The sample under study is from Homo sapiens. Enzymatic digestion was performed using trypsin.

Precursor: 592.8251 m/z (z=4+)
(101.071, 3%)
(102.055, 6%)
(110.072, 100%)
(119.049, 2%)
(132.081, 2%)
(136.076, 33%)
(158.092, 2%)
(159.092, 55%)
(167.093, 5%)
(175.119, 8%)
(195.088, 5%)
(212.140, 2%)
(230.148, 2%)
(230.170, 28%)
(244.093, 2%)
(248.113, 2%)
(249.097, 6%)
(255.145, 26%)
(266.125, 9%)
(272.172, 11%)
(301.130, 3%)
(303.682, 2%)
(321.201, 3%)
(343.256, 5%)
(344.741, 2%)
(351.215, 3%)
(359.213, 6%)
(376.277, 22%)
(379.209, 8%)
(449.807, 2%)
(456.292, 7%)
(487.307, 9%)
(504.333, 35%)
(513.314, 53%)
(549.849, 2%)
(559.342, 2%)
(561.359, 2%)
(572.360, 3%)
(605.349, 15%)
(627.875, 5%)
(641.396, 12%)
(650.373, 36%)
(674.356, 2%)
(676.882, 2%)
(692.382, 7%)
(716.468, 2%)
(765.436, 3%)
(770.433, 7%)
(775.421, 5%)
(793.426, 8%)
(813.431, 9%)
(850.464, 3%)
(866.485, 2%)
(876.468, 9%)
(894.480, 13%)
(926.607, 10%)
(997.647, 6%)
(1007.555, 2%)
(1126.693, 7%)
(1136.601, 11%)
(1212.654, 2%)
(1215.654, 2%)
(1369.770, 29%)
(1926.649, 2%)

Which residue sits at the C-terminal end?
Arginine, written R.

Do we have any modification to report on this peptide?
Yes, namely a TMT 6/10/11-plex tag on the N-terminus and a TMT 6/10/11-plex tag on K2.

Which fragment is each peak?
ion	m/z
y1 +R	175.119
y2 +P	272.172
y4 +AI	456.292
y5 +G	513.314
y6 +H	650.373
y7 +Y	813.431
b1 +[+229.1629]-E	359.213
b2 +K[+229.1629]	716.468
b4 +PL	926.607
b5 +A	997.647
b6 +E	1126.693
b7^2 +Q	627.875
b8 +D	1369.770
y1-NH3	158.092
y2-NH3	255.145
b8-NH3^2	676.882
int HG-CO	167.093
int HG	195.088
int QD	244.093
int HGA	266.125
int YH	301.130
int HGAI	379.209
immonium Q	101.071
immonium E	102.055
immonium H	110.072
immonium Y	136.076
immonium W	159.092
whole tag	230.170

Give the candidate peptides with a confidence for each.
[+229.1629]-EK[+229.1629]PLAEQDWYHGAIPR
Estimated confidence: 99%
Alternative assignments: none close

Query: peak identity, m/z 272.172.
At m/z 272.172 the ion is y2, which denotes the last 2 residues (PR), charge 1+.

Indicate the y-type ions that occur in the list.
y1, y2, y4, y5, y6 and y7.